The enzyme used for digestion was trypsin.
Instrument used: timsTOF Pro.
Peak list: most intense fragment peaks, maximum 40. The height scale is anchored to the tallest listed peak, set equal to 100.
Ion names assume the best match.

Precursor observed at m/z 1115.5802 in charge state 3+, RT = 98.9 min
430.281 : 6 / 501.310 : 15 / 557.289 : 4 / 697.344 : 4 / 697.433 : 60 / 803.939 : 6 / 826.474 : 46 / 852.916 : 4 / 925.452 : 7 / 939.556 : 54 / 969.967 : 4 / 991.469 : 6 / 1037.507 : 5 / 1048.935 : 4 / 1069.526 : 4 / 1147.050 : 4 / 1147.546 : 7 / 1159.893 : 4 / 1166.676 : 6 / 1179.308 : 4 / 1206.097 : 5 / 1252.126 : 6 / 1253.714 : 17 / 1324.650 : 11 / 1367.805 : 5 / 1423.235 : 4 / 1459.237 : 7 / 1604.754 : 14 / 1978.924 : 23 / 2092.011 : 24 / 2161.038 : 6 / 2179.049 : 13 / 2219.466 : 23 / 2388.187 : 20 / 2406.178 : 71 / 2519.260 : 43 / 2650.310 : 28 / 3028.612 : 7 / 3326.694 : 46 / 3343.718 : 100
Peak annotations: b22 = 2406.178 | y7 = 697.433 | y9 = 939.556 | y8 = 826.474 | b23 = 2519.260 | b19 = 2092.011 | b18 = 1978.924 | b22-H2O = 2388.187 | y12 = 1253.714 | y5 = 501.310 | b15-H2O = 1604.754 | b20 = 2179.049 | b24(2+) = 1324.650 | b17(2+) = 925.452 | b21(2+) 13C = 1147.546 | y15-NH3(2+) = 803.939 | b20-H2O = 2161.038 | y11 = 1166.676 | y4 = 430.281 | b19-H2O(2+) = 1037.507 | b12(2+) = 697.344 | b21(2+) = 1147.050 | b16-NH3(2+) = 852.916
Ranked matches:
1) EDISQEALHEQLAASVQEISNLIEPVAIAAR 0.90
Modifications: none | Formula: C144H238N40O51 | Bonds covered: 11 of 30 | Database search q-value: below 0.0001 | Measured neutral mass: 3343.719 Da | Residues whose order the peaks leave open: E1-L12, A13-Q17, P25-V26, I28-R31